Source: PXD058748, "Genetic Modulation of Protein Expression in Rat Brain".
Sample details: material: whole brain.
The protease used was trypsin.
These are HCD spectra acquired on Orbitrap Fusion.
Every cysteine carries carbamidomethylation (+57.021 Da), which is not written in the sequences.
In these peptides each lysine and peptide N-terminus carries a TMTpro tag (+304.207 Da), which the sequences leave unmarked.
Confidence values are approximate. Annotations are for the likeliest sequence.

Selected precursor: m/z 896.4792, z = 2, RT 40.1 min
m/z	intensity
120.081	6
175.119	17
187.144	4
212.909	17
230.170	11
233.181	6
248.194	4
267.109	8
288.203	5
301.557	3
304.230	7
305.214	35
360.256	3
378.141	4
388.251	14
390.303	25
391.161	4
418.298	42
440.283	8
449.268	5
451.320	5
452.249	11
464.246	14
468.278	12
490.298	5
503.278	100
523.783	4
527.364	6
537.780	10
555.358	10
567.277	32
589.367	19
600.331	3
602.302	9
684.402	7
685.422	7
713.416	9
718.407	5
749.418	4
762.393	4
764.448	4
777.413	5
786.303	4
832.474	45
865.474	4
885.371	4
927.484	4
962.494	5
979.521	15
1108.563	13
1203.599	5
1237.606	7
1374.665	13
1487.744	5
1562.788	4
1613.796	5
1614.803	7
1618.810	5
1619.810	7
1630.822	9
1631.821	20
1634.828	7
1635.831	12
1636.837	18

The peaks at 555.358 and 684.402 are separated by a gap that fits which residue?
A residue mass of 129.043, that of glutamate (E), matches the observed gap of 129.044.

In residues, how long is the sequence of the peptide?
It contains 12 residues.

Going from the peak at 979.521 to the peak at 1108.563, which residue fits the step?
It works out to 129.042, which fits glutamate (E) (residue mass 129.043).

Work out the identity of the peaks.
[(175.119, "y1 +R"), (288.203, "y2 +L"), (490.298, "y4 +TT"), (589.367, "y5 +V"), (718.407, "y6 +E"), (865.474, "y7 +F"), (979.521, "y8 +N"), (1108.563, "y9 +E"), (1237.606, "y10 +E"), (1374.665, "y11 +H"), (418.298, "b1 +L"), (555.358, "b2 +H"), (684.402, "b3 +E"), (927.484, "b5 +EN"), (537.780, "b6^2 +F"), (1203.599, "b7 +E"), (602.302, "b7^2"), (962.494, "y8-NH3"), (1487.744, "b10-NH3"), (390.303, "a1"), (527.364, "a2"), (391.161, "int. ENF"), (120.081, "Imm-F"), (305.214, "intact tag")]

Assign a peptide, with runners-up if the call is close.
* LHEENFEVTTLR (0.99)